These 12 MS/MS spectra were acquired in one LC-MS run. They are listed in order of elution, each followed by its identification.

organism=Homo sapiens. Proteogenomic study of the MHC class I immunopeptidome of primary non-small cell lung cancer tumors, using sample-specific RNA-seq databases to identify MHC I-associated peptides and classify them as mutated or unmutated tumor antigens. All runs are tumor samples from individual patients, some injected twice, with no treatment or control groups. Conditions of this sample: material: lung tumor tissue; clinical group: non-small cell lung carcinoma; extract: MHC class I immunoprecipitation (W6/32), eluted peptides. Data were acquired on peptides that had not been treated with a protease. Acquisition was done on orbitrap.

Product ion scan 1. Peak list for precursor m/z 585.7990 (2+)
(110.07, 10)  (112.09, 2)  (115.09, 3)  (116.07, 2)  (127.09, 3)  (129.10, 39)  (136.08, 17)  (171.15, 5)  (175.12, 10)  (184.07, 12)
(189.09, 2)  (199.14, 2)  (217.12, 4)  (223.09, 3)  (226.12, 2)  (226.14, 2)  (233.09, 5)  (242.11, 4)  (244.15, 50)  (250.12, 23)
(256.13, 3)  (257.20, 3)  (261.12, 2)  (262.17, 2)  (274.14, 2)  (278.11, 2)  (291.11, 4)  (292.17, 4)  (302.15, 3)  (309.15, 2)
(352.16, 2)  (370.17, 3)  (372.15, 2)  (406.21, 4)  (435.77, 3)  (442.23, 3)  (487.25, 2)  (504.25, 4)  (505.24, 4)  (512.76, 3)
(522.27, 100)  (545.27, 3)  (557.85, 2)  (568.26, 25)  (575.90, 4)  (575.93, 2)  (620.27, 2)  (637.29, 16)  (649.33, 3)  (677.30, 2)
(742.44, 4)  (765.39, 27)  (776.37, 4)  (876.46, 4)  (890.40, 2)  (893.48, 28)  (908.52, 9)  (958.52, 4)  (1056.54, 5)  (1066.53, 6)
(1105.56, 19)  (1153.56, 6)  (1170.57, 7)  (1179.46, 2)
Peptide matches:
  NYKKDPYSR (0.99)
Share of listed intensity explained: 48%
Bonds covered: 6 of 8
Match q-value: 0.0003
Ions assigned:
m/z 112.09: R-NH3 immonium
m/z 136.08: Y immonium
m/z 175.12: y1
m/z 250.12: a2
m/z 257.20: KK internal
m/z 261.12: PY internal
m/z 278.11: b2
m/z 292.17: YK internal
m/z 406.21: b3
m/z 504.25: y4-H2O
m/z 505.24: y4-NH3
m/z 522.27: y4
m/z 620.27: y5-NH3
m/z 637.29: y5
m/z 649.33: b5
m/z 765.39: y6
m/z 876.46: y7-NH3
m/z 893.48: y7
m/z 1056.54: y8

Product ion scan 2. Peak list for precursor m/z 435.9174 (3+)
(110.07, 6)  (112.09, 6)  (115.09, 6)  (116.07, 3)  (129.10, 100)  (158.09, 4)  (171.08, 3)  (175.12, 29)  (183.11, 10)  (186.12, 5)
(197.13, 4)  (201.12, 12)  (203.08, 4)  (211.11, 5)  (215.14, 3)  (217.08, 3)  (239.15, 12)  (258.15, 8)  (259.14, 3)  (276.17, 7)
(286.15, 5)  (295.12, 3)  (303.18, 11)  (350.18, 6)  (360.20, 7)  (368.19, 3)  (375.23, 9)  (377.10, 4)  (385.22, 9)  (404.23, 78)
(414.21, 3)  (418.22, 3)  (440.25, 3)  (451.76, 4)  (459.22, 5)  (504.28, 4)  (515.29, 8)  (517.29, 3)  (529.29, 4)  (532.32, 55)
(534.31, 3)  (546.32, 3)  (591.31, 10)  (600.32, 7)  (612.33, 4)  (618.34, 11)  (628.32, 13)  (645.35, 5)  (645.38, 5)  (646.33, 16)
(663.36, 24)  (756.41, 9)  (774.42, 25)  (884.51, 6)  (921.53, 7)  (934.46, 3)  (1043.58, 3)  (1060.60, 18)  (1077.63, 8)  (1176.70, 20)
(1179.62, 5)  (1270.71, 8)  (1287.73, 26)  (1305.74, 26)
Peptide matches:
  EVRFGGKKTQR (0.99)
Share of listed intensity explained: 56%
Bonds covered: 8 of 10
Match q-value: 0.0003
Ions assigned:
m/z 112.09: R-NH3 immonium
m/z 158.09: y1-NH3
m/z 175.12: y1
m/z 186.12: GK internal
m/z 201.12: a2
m/z 211.11: b2-H2O
m/z 258.15: y4-NH3++
m/z 286.15: y2-NH3
m/z 303.18: y2
m/z 368.19: b3-NH3
m/z 385.22: b3
m/z 404.23: y3
m/z 418.22: RFGG internal
m/z 451.76: b8++
m/z 515.29: y4-NH3
m/z 532.32: y4
m/z 618.34: a6
m/z 628.32: b6-H2O
m/z 646.33: b6
m/z 756.41: b7-H2O
m/z 774.42: b7
m/z 884.51: b8-H2O
m/z 921.53: y8
m/z 1060.60: y9-NH3
m/z 1077.63: y9
m/z 1176.70: y10
m/z 1305.74: parent

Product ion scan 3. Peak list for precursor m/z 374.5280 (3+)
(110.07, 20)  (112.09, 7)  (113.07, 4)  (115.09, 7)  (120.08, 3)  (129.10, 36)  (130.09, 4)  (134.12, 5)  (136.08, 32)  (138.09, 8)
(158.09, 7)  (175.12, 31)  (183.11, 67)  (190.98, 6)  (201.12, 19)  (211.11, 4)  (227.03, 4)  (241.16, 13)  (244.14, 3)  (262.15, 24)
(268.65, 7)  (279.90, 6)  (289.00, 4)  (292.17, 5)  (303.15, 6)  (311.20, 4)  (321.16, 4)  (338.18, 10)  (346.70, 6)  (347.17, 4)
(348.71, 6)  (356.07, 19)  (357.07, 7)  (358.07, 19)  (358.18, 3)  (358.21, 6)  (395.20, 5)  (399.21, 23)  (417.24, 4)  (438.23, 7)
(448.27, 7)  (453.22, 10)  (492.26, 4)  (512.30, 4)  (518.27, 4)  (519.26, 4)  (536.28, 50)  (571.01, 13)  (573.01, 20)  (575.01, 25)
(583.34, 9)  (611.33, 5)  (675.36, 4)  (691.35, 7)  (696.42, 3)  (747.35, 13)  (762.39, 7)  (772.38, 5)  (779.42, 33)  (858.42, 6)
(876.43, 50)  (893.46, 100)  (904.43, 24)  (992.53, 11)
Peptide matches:
  EVNSRPTYR (0.99)
Share of listed intensity explained: 46%
Bonds covered: 7 of 8
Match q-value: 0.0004
Ions assigned:
m/z 112.09: R-NH3 immonium
m/z 136.08: Y immonium
m/z 158.09: y1-NH3
m/z 175.12: y1
m/z 201.12: a2
m/z 211.11: b2-H2O
m/z 244.14: SR internal
m/z 268.65: y4++
m/z 321.16: y2-NH3
m/z 338.18: y2
m/z 346.70: y5++
m/z 358.18: NSR internal
m/z 438.23: y7-H2O++
m/z 518.27: y4-H2O
m/z 519.26: y4-NH3
m/z 536.28: y4
m/z 675.36: y5-NH3
m/z 762.39: y6-NH3
m/z 779.42: y6
m/z 876.43: y7-NH3
m/z 893.46: y7
m/z 992.53: y8

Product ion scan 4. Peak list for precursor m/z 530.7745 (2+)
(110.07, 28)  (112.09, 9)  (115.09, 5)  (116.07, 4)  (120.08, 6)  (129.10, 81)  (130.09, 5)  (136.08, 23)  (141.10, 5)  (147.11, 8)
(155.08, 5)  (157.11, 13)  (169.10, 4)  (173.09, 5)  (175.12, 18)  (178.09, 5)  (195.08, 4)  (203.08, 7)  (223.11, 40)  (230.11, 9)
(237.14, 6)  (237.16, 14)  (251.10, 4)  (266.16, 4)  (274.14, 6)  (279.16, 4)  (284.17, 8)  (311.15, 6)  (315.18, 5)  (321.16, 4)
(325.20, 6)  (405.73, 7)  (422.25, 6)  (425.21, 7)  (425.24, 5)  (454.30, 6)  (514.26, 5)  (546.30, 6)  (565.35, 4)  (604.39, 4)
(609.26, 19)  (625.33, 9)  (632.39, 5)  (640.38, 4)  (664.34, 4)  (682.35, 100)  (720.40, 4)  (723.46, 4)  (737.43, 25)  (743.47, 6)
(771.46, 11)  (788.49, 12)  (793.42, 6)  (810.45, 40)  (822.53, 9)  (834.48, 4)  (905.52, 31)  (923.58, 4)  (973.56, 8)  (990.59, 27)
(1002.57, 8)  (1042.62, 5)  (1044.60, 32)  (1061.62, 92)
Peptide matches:
  SYKGSISYR (0.99)
Share of listed intensity explained: 33%
Bonds covered: 5 of 8
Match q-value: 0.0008
Ions assigned:
m/z 112.09: R-NH3 immonium
m/z 136.08: Y immonium
m/z 157.11: y1-H2O
m/z 175.12: y1
m/z 223.11: a2
m/z 251.10: b2
m/z 321.16: y2-NH3
m/z 405.73: y7++
m/z 425.21: y3
m/z 625.33: y5
m/z 664.34: y6-H2O
m/z 682.35: y6
m/z 793.42: y7-NH3
m/z 810.45: y7

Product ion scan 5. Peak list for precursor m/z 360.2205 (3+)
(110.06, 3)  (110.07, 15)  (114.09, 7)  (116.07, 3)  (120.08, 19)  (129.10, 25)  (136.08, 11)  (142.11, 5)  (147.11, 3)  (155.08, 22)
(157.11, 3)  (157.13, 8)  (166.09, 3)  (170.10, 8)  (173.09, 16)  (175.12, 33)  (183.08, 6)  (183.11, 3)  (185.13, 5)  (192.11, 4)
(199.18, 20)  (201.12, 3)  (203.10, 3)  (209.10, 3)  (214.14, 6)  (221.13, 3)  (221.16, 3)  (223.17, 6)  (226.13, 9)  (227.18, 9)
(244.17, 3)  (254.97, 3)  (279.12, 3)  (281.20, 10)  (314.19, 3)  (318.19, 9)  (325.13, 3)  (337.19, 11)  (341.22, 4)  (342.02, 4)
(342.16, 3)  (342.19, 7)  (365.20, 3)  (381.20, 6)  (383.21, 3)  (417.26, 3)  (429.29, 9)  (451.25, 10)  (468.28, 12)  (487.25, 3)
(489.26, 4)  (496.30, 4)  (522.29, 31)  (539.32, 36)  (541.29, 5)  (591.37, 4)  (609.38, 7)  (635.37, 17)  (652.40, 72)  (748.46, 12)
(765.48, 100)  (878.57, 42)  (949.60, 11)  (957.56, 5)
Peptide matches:
  EALLLAHRR (0.99)
Share of listed intensity explained: 67%
Bonds covered: 7 of 8
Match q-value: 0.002
Ions assigned:
m/z 110.07: H immonium
m/z 157.11: y1-H2O
m/z 157.13: AL-CO internal
m/z 173.09: a2
m/z 175.12: y1
m/z 183.08: b2-H2O
m/z 185.13: AL internal
m/z 199.18: LL-CO internal
m/z 209.10: AH internal
m/z 226.13: y3-NH3++
m/z 227.18: LL internal
m/z 314.19: y2-NH3
m/z 318.19: y5-NH3++
m/z 365.20: AHR internal
m/z 451.25: y3-NH3
m/z 468.28: y3
m/z 522.29: y4-NH3
m/z 539.32: y4
m/z 635.37: y5-NH3
m/z 652.40: y5
m/z 748.46: y6-NH3
m/z 765.48: y6
m/z 878.57: y7
m/z 949.60: y8

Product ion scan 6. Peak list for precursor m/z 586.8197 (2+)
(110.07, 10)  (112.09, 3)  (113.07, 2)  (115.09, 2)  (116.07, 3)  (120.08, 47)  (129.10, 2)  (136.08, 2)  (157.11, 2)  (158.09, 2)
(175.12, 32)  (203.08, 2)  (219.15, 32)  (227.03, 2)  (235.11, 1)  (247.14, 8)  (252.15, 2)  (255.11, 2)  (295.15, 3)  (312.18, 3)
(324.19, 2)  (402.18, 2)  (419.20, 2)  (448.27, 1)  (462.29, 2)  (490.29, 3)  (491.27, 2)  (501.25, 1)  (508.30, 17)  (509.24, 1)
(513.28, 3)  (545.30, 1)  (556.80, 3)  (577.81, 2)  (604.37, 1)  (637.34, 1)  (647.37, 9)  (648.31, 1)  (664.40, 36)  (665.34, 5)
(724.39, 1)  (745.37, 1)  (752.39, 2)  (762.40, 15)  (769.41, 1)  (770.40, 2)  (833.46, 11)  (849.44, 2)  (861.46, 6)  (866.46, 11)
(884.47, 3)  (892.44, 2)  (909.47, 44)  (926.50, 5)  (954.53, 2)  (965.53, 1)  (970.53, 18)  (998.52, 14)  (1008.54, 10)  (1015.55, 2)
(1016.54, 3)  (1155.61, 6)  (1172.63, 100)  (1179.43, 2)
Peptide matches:
  FVFDRPVHR (0.99)
Share of listed intensity explained: 87%
Bonds covered: 7 of 8
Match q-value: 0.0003
Ions assigned:
m/z 110.07: H immonium
m/z 112.09: R-NH3 immonium
m/z 120.08: F immonium
m/z 157.11: y1-H2O
m/z 158.09: y1-NH3
m/z 175.12: y1
m/z 219.15: a2
m/z 247.14: b2
m/z 295.15: y2-NH3
m/z 312.18: y2
m/z 324.19: y5-NH3++
m/z 419.20: FDR internal
m/z 490.29: y4-H2O
m/z 491.27: y4-NH3
m/z 508.30: y4
m/z 509.24: b4
m/z 513.28: y8++
m/z 577.81: parent-H2O++
m/z 637.34: a5
m/z 647.37: y5-NH3
m/z 648.31: b5-NH3
m/z 664.40: y5
m/z 665.34: b5
m/z 745.37: b6-NH3
m/z 762.40: b6
m/z 833.46: a7
m/z 861.46: b7
m/z 909.47: y7-NH3
m/z 926.50: y7
m/z 970.53: a8
m/z 998.52: b8
m/z 1008.54: y8-NH3
m/z 1172.63: parent

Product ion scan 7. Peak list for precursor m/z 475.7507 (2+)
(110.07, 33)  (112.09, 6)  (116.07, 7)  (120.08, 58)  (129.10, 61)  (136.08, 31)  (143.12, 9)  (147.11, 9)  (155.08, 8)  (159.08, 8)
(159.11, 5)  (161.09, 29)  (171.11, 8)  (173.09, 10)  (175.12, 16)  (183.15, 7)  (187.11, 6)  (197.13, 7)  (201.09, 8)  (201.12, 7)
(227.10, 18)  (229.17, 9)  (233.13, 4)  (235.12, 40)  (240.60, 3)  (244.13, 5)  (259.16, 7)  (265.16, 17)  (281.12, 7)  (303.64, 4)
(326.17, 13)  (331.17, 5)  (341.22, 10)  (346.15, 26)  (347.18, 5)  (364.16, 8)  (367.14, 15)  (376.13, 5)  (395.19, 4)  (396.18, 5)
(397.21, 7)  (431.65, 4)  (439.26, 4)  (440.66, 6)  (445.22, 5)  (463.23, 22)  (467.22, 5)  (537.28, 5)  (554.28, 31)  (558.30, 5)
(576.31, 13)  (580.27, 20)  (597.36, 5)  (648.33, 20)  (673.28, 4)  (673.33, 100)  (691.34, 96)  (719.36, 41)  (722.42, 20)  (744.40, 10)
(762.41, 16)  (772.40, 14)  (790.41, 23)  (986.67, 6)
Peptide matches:
  HPEVLDVAA (0.99)
Share of listed intensity explained: 50%
Bonds covered: 6 of 8
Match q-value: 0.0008
Ions assigned:
m/z 110.07: H immonium
m/z 143.12: VA-CO internal
m/z 161.09: y2
m/z 171.11: VA internal
m/z 227.10: PE internal
m/z 235.12: b2
m/z 326.17: PEV internal
m/z 346.15: b3-H2O
m/z 364.16: b3
m/z 439.26: PEVL internal
m/z 445.22: b4-H2O
m/z 463.23: b4
m/z 554.28: PEVLD internal
m/z 558.30: b5-H2O
m/z 576.31: b5
m/z 673.33: b6-H2O
m/z 691.34: b6
m/z 762.41: a7
m/z 772.40: b7-H2O
m/z 790.41: b7

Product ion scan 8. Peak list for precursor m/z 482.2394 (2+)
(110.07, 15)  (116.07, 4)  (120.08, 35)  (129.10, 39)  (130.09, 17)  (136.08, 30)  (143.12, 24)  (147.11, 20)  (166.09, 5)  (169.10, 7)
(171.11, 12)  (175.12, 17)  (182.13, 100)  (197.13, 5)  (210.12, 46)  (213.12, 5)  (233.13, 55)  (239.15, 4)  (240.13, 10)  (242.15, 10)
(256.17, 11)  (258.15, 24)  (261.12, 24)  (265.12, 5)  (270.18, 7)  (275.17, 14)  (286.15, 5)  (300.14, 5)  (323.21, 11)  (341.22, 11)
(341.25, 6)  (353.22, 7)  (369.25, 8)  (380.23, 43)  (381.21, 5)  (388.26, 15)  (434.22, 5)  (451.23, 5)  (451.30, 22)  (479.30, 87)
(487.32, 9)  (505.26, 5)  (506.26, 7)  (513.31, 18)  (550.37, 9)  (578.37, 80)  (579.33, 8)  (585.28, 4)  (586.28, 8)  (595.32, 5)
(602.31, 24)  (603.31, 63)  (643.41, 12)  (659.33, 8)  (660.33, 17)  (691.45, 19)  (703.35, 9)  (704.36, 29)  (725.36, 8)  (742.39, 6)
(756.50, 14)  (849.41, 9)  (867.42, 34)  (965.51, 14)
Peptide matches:
  PYTPAMQR (0.90)
Share of listed intensity explained: 15%
Bonds covered: 5 of 7
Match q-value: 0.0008
Ions assigned:
m/z 136.08: Y immonium
m/z 175.12: y1
m/z 233.13: a2
m/z 261.12: b2
m/z 286.15: y2-NH3
m/z 434.22: y3
m/z 505.26: y4
m/z 585.28: y5-NH3
m/z 602.31: y5
m/z 703.35: y6

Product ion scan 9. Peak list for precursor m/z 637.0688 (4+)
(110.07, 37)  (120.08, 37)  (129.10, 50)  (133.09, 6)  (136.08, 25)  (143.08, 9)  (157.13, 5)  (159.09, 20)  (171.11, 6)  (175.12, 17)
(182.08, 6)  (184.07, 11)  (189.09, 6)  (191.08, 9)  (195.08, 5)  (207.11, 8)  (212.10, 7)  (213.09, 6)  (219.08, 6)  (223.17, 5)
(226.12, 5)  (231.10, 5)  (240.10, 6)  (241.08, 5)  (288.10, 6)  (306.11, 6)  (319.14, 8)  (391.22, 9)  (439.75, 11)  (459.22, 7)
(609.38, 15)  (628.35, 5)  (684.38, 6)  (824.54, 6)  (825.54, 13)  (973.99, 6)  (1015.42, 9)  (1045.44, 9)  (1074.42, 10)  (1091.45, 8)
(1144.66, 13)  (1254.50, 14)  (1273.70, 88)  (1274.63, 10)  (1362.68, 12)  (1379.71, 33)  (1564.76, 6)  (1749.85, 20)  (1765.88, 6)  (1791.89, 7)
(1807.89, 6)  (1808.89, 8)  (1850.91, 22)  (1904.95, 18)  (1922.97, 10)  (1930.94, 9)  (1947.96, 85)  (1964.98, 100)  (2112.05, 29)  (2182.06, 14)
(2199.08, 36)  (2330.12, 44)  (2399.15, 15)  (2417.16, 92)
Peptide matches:
  KSMSFPTGKSDRGFRYNWPQR (0.90)
Share of listed intensity explained: 56%
Bonds covered: 7 of 20
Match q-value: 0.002
Ions assigned:
m/z 120.08: F immonium
m/z 136.08: Y immonium
m/z 159.09: W immonium
m/z 175.12: y1
m/z 191.08: SM-CO internal
m/z 219.08: SM internal
m/z 226.12: PQ internal
m/z 288.10: SMS-H2O internal
m/z 306.11: SMS internal
m/z 973.99: y16-H2O++
m/z 1362.68: y10-NH3
m/z 1379.71: y10
m/z 1749.85: y14-NH3
m/z 1850.91: y15-NH3
m/z 1947.96: y16-NH3
m/z 1964.98: y16
m/z 2112.05: y17
m/z 2182.06: y18-NH3
m/z 2199.08: y18
m/z 2330.12: y19
m/z 2399.15: y20-H2O
m/z 2417.16: y20

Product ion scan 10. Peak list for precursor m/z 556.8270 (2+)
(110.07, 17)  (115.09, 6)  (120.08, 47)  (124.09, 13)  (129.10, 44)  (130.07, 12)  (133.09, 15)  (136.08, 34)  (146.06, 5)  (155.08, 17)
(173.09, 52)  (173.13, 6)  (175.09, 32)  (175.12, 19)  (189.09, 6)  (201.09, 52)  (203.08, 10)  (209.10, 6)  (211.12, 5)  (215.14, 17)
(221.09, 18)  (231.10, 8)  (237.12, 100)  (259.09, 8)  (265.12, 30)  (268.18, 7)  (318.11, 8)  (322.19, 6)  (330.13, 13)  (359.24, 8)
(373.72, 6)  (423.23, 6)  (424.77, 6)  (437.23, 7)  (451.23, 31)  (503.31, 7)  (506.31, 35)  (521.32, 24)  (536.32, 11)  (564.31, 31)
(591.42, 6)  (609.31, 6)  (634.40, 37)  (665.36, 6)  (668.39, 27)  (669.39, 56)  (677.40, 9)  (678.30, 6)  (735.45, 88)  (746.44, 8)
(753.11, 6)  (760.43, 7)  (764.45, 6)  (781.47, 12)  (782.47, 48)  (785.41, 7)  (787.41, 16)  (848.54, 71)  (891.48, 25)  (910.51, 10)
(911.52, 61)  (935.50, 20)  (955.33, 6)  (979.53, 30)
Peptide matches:
  TYLTKFIAR (0.99)
Share of listed intensity explained: 35%
Bonds covered: 6 of 8
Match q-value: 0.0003
Ions assigned:
m/z 120.08: F immonium
m/z 136.08: Y immonium
m/z 175.12: y1
m/z 237.12: a2
m/z 265.12: b2
m/z 359.24: y3
m/z 424.77: y7++
m/z 506.31: y4
m/z 634.40: y5
m/z 735.45: y6
m/z 848.54: y7
Likely interfering peptide: AEELFARKF (2+, m/z 555.80): b2 201.09, b3 330.13, y4 521.32, y5 668.39, y6 781.47, y7 910.51

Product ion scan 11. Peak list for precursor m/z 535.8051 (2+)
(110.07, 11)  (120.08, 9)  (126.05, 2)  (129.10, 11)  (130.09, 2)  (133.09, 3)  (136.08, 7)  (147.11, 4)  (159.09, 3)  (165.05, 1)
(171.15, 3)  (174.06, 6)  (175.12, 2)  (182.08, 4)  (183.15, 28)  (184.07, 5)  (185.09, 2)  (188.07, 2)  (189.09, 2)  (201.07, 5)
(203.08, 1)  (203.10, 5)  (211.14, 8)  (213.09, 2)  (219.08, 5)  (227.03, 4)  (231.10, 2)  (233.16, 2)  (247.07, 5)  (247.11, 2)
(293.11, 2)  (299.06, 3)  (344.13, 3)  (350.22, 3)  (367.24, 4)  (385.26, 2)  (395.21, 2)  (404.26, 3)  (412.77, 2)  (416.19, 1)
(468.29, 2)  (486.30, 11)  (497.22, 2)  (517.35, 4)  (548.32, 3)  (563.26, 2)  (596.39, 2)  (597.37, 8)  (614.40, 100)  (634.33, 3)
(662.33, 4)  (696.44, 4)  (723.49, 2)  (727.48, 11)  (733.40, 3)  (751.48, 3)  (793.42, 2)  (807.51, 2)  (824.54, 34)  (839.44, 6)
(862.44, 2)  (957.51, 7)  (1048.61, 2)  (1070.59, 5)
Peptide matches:
  MDPLPLRTK (0.99)
Share of listed intensity explained: 61%
Bonds covered: 6 of 8
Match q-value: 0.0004
Ions assigned:
m/z 129.10: y1-H2O
m/z 130.09: y1-NH3
m/z 147.11: y1
m/z 183.15: PL-CO internal
m/z 185.09: DP-CO internal
m/z 211.14: PL internal
m/z 213.09: DP internal
m/z 219.08: a2
m/z 247.07: b2
m/z 344.13: b3
m/z 367.24: PLR internal
m/z 404.26: y3
m/z 412.77: y7++
m/z 468.29: PLRT internal
m/z 517.35: y4
m/z 596.39: y5-H2O
m/z 597.37: y5-NH3
m/z 614.40: y5
m/z 727.48: y6
m/z 807.51: y7-NH3
m/z 824.54: y7

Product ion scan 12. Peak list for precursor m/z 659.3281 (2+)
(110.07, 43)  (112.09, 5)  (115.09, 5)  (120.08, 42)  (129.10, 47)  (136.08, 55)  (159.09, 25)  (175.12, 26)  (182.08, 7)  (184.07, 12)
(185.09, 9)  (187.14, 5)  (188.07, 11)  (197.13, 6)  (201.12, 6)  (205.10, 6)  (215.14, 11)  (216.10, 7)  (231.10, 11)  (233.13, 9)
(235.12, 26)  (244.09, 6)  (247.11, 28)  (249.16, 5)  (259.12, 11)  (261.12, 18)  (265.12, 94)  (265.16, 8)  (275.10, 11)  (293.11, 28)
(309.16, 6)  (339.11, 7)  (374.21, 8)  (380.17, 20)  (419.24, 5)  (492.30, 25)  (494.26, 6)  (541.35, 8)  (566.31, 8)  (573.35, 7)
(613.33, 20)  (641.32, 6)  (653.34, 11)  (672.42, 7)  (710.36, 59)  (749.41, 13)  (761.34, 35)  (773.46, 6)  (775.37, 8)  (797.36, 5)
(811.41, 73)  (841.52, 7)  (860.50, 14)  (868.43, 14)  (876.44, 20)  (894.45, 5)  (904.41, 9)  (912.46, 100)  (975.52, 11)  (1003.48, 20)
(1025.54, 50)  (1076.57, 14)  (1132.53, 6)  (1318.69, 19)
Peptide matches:
  EYLTTGSFMIR (0.99)
Share of listed intensity explained: 49%
Bonds covered: 8 of 10
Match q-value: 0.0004
Ions assigned:
m/z 112.09: R-NH3 immonium
m/z 120.08: F immonium
m/z 136.08: Y immonium
m/z 175.12: y1
m/z 187.14: LT-CO internal
m/z 197.13: LT-H2O internal
m/z 215.14: LT internal
m/z 265.12: a2
m/z 275.10: b2-H2O
m/z 293.11: b2
m/z 419.24: y3
m/z 566.31: y4
m/z 653.34: y5
m/z 710.36: y6
m/z 811.41: y7
m/z 894.45: y8-H2O
m/z 912.46: y8
m/z 1025.54: y9